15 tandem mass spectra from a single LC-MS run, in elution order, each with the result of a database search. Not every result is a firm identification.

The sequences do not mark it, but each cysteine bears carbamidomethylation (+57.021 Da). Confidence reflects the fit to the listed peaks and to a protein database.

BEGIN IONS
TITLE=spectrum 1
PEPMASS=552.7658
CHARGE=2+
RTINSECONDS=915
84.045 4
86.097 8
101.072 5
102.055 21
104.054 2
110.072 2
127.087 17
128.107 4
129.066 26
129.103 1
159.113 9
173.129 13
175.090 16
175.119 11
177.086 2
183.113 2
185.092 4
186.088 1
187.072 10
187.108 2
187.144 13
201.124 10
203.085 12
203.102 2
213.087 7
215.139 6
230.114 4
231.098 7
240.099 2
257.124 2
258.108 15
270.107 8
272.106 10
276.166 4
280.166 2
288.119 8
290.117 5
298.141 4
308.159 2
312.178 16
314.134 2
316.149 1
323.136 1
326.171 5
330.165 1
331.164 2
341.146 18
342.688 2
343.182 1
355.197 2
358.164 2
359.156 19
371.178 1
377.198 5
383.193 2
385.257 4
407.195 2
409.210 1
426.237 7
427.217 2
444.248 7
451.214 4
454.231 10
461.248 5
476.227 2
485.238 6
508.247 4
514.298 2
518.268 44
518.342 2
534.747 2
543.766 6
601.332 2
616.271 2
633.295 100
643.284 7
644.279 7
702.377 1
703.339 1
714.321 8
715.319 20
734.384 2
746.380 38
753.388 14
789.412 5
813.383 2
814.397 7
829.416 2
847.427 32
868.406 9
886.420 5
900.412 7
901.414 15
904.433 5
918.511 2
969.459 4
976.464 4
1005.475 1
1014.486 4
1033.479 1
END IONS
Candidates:
1) AGETIDGGQTR - 99%
Molecular formula: C43H73N15O19
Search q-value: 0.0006
Stretches of unproven order: A1-G2, G8-Q9
Matched peaks:
mz,ion
633.295,y6
518.268,y5
746.380,y7
847.427,y8
129.066,b2
102.055,immonium E
359.156,b4
341.146,b4-H2O
258.108,b3
187.144,internal TI-CO
175.119,y1
187.072,internal GE
454.231,b5-H2O
270.107,internal GET-H2O
288.119,internal GET
86.097,immonium L/I
231.098,internal ET
213.087,internal ET-H2O
215.139,internal TI
543.766,p-H2O^2+
101.072,a2
461.248,y4
84.045,immonium E-H2O
508.247,y10-H2O^2+
230.114,a3
276.166,y2
976.464,y9
829.416,y8-H2O
616.271,y6-NH3
331.164,a4
240.099,b3-H2O
203.102,internal ET-CO
186.088,internal GQ
330.165,internal TID

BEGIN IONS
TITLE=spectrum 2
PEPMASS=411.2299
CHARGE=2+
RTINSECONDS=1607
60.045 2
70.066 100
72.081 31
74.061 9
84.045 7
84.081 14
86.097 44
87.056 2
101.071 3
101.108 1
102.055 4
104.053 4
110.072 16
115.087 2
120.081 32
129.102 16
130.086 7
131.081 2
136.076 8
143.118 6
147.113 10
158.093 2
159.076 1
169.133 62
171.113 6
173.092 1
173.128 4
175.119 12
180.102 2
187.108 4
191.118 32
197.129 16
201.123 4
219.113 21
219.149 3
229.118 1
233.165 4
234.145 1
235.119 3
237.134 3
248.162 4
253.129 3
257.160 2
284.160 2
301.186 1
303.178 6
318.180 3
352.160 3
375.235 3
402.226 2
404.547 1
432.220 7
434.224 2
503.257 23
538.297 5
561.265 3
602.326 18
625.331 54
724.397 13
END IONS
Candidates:
1) PVSYTVR - 98%
Molecular formula: C37H60N10O11
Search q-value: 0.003
Stretches of unproven order: T5-V6
Matched peaks:
mz,ion
70.066,immonium P
169.133,a2
625.331,y5
72.081,immonium V
197.129,b2
724.397,y6
175.119,y1
74.061,immonium T
136.076,immonium Y
538.297,y4
187.108,internal VS
201.123,internal TV
173.128,internal TV-CO
375.235,y3
158.093,y1-NH3
60.045,immonium S
402.226,p-H2O^2+
284.160,b3
257.160,y2-NH3

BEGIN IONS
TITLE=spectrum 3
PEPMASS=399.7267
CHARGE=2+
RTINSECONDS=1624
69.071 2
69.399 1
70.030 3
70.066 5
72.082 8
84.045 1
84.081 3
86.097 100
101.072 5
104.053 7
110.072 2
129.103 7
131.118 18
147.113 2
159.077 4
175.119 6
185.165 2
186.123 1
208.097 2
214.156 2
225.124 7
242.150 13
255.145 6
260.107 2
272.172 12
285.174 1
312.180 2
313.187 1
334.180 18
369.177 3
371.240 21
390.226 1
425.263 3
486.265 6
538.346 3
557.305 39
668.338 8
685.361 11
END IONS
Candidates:
1) GAMLLHR selected as M+1 - 50%
Matched peaks:
mz,ion
86.097,immonium L/I
104.053,immonium M
175.119,y1
101.072,a2
425.263,y3
538.346,y4
260.107,b3
110.072,immonium H
312.180,y2
390.226,p-H2O^2+

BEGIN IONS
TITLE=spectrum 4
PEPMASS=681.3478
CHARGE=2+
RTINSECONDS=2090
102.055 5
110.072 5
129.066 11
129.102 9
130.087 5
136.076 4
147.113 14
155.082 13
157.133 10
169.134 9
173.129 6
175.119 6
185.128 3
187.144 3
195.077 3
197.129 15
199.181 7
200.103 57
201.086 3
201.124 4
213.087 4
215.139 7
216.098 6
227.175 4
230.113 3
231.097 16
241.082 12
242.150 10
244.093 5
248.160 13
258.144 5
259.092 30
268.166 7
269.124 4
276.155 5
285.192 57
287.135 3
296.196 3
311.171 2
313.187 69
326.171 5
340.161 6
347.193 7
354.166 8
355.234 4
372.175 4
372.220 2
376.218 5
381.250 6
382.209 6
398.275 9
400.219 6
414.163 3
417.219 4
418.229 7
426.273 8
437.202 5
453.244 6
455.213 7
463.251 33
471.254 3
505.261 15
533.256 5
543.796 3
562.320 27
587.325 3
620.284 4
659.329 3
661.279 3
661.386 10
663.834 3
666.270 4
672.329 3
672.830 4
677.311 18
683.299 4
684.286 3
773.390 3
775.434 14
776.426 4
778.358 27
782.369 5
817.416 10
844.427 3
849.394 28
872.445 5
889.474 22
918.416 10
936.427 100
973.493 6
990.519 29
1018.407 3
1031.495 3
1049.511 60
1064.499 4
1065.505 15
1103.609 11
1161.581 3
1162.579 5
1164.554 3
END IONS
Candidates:
1) AGAIISATGDSAAEK - 99%
Molecular formula: C56H96N16O23
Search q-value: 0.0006
Stretches of unproven order: A1-G2
Matched peaks:
mz,ion
936.427,y10
313.187,b4
1049.511,y11
200.103,b3
285.192,a4
849.394,y9
778.358,y8
677.311,y7
505.261,y5
147.113,y1
129.066,b2
918.416,y10-H2O
157.133,internal AI-CO
242.150,internal GAI
398.275,a5
129.102,y1-H2O
426.273,b5
199.181,internal II-CO
347.193,y3
418.229,y4
173.129,internal IS-CO
400.219,y4-H2O
130.087,y1-NH3
102.055,immonium E
258.144,y2-H2O
276.155,y2
620.284,y6
227.175,internal II
355.234,internal GAII
672.830,p-NH3^2+
201.124,internal IS
185.128,internal AI
230.113,internal ATG
201.086,internal AE
1031.495,y11-H2O

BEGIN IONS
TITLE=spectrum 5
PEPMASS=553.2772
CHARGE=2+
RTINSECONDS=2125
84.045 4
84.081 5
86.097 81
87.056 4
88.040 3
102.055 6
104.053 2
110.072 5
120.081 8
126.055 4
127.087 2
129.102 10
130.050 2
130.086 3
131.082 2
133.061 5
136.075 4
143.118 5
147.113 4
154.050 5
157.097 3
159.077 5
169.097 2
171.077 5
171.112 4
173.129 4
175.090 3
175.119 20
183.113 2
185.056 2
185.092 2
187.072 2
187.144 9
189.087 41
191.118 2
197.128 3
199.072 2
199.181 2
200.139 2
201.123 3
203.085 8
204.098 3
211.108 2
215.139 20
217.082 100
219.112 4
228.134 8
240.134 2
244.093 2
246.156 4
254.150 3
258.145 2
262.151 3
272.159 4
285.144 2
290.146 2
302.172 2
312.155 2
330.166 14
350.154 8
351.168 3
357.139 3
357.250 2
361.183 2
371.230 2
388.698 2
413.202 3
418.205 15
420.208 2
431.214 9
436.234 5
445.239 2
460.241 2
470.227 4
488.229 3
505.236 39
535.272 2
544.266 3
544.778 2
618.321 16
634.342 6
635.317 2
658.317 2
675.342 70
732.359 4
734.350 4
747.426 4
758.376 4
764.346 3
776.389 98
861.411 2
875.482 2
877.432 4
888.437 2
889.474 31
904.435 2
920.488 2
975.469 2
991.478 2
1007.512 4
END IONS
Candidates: none found

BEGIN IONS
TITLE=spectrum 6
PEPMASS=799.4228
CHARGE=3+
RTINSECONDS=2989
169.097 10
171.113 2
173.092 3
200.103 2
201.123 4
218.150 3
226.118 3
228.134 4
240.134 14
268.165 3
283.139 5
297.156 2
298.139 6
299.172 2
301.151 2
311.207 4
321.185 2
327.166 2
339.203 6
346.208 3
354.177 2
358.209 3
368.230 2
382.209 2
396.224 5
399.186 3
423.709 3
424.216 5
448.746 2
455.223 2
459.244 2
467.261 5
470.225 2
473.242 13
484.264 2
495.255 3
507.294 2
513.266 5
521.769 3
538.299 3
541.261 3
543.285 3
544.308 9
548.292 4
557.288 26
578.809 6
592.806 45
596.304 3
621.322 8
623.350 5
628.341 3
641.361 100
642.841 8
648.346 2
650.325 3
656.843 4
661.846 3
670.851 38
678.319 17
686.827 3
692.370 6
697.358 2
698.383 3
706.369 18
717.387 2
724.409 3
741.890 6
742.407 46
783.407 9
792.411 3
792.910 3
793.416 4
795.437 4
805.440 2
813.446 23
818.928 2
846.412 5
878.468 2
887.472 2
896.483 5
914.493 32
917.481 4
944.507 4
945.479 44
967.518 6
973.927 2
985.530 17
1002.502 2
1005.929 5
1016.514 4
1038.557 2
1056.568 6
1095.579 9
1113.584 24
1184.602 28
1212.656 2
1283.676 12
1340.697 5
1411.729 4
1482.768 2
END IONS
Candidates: no confident match

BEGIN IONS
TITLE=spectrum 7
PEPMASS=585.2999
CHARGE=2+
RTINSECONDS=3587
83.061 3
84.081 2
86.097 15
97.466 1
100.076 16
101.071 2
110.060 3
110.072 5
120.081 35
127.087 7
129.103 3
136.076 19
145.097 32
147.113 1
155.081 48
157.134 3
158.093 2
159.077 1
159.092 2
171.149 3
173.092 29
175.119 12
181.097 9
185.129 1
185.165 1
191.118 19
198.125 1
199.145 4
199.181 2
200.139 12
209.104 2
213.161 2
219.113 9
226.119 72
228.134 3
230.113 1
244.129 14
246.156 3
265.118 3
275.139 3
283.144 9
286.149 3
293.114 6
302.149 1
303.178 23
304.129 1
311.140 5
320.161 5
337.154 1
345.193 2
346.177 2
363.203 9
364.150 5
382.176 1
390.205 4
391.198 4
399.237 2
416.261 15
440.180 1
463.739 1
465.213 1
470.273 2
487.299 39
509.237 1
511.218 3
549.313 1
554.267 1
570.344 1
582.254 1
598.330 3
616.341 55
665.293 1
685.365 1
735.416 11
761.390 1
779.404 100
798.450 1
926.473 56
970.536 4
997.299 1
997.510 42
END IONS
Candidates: unidentified

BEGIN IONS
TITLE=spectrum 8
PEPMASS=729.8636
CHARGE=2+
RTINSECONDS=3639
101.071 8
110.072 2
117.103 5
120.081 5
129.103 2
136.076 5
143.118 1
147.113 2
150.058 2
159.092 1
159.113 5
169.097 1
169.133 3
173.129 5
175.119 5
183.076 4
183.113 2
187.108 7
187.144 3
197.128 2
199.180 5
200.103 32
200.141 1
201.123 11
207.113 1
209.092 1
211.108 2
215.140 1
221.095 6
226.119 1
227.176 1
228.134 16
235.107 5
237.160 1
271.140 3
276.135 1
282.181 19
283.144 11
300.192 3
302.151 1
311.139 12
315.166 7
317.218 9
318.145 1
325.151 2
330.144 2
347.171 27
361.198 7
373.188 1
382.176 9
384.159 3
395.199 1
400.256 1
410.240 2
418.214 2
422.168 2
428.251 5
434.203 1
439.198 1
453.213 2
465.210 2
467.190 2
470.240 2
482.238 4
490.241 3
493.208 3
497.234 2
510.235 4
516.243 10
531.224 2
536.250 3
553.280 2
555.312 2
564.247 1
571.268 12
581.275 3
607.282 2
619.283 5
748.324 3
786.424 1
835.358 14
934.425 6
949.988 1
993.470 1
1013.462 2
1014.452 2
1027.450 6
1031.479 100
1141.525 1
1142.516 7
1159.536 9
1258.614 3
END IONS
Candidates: unknown

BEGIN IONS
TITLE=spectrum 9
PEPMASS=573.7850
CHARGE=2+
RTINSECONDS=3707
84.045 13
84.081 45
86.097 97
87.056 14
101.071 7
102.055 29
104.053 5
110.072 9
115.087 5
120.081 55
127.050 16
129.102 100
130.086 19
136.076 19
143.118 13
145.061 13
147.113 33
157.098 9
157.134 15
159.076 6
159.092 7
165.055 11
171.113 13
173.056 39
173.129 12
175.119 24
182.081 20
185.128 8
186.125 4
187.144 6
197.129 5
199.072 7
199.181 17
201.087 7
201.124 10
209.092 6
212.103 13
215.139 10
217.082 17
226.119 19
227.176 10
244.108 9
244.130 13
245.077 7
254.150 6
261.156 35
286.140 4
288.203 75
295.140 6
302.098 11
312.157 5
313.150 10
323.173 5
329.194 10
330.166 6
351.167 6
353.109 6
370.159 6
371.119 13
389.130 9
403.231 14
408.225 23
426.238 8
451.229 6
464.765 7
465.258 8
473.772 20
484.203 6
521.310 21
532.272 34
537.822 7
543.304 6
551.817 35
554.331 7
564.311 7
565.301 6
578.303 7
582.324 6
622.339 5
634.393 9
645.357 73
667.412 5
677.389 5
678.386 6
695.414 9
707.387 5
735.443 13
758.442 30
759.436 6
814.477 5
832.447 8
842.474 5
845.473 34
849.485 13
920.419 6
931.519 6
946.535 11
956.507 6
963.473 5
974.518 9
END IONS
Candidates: unassigned

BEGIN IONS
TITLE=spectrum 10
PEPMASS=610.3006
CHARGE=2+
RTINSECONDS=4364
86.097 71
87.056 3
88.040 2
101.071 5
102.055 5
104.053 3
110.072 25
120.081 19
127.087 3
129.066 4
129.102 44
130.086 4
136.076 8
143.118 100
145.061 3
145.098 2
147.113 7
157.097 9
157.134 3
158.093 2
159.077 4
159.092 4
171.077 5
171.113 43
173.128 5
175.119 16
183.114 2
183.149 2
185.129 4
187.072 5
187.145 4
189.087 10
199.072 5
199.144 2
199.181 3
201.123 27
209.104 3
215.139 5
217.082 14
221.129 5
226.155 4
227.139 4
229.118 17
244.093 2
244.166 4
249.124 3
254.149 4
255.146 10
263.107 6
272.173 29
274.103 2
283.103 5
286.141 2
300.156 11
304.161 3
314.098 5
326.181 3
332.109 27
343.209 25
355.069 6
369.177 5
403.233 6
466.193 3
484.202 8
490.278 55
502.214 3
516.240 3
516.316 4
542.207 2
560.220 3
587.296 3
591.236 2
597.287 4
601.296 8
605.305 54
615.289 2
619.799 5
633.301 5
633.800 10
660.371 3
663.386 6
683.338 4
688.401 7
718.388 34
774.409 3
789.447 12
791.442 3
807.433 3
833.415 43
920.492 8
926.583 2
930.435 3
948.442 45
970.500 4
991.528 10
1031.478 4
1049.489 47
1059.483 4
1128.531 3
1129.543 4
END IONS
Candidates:
1) GLTDDLDFAPR - 99%
Molecular formula: C53H82N14O19
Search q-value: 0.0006
Stretches of unproven order: G1-L2, T3-D4
Matched peaks:
mz,ion
143.118,a2
86.097,immonium L/I
490.278,y4
605.305,y5
1049.489,y9
171.113,b2
833.415,y7
718.388,y6
272.173,y2
201.123,internal DL-CO
332.109,internal TDD
343.209,y3
120.081,immonium F
229.118,internal DL
175.119,y1
217.082,internal TD
255.146,y2-NH3
189.087,internal TD-CO
601.296,p-H2O^2+
484.202,b5-H2O
314.098,internal TDD-H2O
215.139,internal LT
199.072,internal TD-H2O
369.177,b4-H2O
254.149,b3-H2O
1031.478,y9-H2O
597.287,b6-H2O
244.166,a3
187.145,internal LT-CO
587.296,y5-H2O
502.214,b5
326.181,y3-NH3
516.240,y9-H2O^2+
88.040,immonium D
158.093,y1-NH3

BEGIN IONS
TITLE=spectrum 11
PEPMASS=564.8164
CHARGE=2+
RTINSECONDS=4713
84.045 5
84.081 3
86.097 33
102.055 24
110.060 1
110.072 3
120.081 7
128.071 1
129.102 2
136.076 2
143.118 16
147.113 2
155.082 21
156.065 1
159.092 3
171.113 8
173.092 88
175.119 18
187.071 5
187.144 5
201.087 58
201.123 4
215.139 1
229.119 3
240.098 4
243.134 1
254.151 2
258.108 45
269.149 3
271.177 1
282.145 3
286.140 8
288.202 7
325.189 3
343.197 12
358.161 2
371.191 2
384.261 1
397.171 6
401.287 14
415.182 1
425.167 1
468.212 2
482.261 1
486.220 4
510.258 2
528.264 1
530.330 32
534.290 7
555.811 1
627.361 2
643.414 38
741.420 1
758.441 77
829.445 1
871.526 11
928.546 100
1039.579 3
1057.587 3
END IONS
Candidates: unknown

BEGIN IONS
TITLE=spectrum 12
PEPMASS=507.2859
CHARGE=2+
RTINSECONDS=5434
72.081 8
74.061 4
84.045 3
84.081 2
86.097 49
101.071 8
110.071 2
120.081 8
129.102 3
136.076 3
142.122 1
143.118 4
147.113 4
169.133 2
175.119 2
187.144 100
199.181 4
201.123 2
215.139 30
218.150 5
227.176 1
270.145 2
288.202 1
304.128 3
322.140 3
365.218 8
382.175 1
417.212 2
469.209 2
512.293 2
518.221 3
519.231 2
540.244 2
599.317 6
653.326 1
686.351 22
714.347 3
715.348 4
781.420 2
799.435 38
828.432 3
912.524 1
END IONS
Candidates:
1) TLLSSFFAK - 99%
Molecular formula: C49H76N10O13
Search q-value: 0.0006
Stretches of unproven order: S5-F6
Matched peaks:
mz,ion
187.144,a2
86.097,immonium L/I
799.435,y7
215.139,b2
686.351,y6
365.218,y3
120.081,immonium F
599.317,y5
218.150,y2
74.061,a1
147.113,y1
199.181,internal LL-CO
129.102,y1-H2O
304.128,internal SSF-H2O
322.140,internal SSF
469.209,internal SSFF
84.081,immonium K-NH3
201.123,y2-NH3
781.420,y7-H2O
912.524,y8
382.175,internal SFF
227.176,internal LL

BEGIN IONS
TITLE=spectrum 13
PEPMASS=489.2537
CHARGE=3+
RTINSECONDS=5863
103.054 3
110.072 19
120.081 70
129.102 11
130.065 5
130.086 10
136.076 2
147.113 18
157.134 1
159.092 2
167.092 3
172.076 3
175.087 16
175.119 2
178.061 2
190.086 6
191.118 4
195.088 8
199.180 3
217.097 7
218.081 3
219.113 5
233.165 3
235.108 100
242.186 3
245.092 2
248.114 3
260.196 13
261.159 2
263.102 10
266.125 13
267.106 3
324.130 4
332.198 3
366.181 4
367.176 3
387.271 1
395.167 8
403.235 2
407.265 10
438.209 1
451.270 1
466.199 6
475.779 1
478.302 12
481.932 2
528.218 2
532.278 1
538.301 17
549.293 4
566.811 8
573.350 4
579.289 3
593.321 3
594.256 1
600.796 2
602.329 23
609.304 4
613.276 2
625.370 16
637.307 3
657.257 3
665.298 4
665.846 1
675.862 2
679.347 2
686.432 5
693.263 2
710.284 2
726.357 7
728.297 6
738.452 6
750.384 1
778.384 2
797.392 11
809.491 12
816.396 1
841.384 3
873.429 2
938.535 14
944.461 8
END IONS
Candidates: unidentified

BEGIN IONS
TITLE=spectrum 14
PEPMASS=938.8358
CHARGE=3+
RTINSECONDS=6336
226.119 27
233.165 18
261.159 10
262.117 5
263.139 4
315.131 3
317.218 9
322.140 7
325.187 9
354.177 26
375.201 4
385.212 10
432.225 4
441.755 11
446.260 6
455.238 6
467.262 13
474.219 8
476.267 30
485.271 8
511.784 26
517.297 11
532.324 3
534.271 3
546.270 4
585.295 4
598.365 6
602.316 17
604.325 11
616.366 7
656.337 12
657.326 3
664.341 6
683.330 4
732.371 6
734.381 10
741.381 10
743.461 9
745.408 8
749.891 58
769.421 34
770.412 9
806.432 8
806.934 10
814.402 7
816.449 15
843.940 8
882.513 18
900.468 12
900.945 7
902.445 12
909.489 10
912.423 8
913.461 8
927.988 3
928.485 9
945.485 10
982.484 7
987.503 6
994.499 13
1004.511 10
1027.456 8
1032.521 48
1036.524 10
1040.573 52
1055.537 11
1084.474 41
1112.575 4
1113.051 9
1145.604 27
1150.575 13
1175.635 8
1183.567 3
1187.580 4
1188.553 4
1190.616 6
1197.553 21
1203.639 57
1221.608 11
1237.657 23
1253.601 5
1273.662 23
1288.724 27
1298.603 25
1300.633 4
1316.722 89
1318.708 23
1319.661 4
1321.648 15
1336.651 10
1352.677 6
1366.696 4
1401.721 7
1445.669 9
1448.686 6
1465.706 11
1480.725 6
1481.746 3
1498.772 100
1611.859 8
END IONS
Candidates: no confident match

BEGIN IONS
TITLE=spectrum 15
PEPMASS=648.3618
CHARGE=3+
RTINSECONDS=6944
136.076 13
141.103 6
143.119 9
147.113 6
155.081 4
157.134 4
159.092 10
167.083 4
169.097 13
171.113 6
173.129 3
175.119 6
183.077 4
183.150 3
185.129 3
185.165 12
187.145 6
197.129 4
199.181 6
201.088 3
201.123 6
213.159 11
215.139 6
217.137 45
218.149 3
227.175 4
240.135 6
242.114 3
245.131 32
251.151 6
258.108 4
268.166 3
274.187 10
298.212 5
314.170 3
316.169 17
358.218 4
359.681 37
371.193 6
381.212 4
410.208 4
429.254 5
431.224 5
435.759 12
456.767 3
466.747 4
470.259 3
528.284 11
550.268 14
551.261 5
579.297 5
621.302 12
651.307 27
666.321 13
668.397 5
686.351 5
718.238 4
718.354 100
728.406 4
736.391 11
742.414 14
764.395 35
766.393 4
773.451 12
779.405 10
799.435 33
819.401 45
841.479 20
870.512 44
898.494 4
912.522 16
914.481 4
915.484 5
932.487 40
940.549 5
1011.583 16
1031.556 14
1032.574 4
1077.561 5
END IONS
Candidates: none found

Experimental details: In terms of species, the sample is from Methylocystis hydrogenophila. The study tests whether the type IIa methanotroph Methylocystis sp. strain SC2 can use hydrogen together with methane to raise biomass and protein yield. Cultures were grown at different CH4/O2 ratios with or without added H2, and their proteomes were compared by label-free proteomics. Recorded for this sample: strain: SC2; material: cells. The protease here was trypsin. Spectrometer: Q Exactive.